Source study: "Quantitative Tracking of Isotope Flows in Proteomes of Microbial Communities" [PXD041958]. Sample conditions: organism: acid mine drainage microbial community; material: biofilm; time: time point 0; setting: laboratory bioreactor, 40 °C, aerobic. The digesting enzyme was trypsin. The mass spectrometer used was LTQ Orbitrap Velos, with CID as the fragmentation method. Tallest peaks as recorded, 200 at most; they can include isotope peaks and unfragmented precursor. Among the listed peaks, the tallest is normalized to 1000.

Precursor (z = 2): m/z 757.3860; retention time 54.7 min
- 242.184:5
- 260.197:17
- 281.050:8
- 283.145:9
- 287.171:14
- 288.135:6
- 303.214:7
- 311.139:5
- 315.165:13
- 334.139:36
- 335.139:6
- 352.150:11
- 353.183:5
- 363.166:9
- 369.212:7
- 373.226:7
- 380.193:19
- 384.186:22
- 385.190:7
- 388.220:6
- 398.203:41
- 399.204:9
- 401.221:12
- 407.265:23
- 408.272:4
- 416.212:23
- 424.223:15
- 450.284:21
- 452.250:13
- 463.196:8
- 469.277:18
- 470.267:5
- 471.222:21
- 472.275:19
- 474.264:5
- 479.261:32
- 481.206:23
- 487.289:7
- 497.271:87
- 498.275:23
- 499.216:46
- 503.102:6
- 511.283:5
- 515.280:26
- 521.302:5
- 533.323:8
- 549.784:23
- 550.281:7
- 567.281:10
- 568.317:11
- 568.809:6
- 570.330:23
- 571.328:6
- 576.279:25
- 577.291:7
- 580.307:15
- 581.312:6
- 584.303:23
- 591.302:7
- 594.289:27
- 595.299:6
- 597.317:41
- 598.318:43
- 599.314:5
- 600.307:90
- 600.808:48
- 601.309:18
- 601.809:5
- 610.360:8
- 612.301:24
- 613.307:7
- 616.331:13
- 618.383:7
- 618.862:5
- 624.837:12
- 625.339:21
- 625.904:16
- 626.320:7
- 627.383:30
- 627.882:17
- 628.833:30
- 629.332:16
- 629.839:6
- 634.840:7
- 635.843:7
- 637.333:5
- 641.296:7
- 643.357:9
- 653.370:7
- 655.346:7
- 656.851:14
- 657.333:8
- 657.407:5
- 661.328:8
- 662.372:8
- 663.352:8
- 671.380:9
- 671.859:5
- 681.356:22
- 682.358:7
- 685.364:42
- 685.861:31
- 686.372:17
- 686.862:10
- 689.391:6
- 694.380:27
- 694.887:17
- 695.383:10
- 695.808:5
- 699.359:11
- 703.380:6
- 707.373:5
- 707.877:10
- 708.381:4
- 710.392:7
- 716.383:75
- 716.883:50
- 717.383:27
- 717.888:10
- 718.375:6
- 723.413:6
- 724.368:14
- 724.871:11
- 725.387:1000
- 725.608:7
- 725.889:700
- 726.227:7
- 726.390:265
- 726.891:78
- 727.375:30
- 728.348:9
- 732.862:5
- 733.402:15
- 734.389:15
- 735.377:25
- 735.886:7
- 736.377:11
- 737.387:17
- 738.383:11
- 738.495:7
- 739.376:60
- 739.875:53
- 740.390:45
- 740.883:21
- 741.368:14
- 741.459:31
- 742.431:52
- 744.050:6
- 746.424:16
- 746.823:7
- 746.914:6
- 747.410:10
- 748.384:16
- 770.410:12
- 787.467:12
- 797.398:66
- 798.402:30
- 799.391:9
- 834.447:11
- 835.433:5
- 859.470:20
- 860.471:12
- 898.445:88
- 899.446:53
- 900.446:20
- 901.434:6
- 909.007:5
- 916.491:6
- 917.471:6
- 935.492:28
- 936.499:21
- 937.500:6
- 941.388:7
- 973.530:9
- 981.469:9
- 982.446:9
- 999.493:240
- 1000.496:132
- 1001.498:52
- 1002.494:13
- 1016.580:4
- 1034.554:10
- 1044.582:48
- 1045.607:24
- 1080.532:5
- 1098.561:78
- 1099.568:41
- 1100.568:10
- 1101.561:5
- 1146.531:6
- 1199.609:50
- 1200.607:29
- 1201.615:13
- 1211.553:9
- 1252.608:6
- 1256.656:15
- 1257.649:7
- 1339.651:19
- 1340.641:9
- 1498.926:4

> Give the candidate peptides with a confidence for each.
#1 SGGLTVTTAEM[Oxidation]FKR (near certain)

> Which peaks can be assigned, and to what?
precursor-CH4SO++ = 725.387, precursor-CH4SO++ 13C = 725.889, precursor-CH4SO++ 13C2 = 726.390, y8+ = 999.493, b11-CH4SO+ = 1000.496, y10++ = 600.307, y7+ = 898.445, b6-H2O+ = 497.271, precursor-CH4SO++ 13C3 = 726.891, y9+ = 1098.561, y6+ = 797.398, y7+ 13C = 899.446, b11-CH4SO+ 13C = 1001.498, y10+ = 1199.609, y10++ 13C = 600.808, b7-H2O+ = 598.318, y12++ = 685.364, y9+ 13C = 1099.568, b5-H2O+ = 398.203, y4+ = 597.317, y12++ 13C = 685.861, y6+ 13C = 798.402, y10+ 13C = 1200.607, y8-CH4SO+ = 935.492, b6+ = 515.280, b6-H2O+ 13C = 498.275, b5+ = 416.212, y9++ = 549.784, y3+ = 450.284, y8-CH4SO+ 13C = 936.499, y7+ 13C2 = 900.446, b13+ = 1339.651, y10++ 13C2 = 601.309, precursor-H2O++ = 748.384, y6-CH4SO+ = 733.402, y11++ = 656.851, a4+ = 287.171, b4+ = 315.165, y10+ 13C2 = 1201.615, b11-CH4SO+ 13C2 = 1002.494, b7+ = 616.331, b9-H2O+ = 770.410, y7-CH4SO+ = 834.447, y9+ 13C2 = 1100.568, b5-H2O+ 13C = 399.204, b12+ = 1211.553, b13-H2O++ = 661.328, y4-CH4SO+ = 533.323, y10-H2O++ = 591.302, a6+ = 487.289, y9++ 13C = 550.281, y2+ = 303.214, y8-CH4SO+ 13C2 = 937.500, a5+ = 388.220, y9+ 13C3 = 1101.561, y10++ 13C3 = 601.809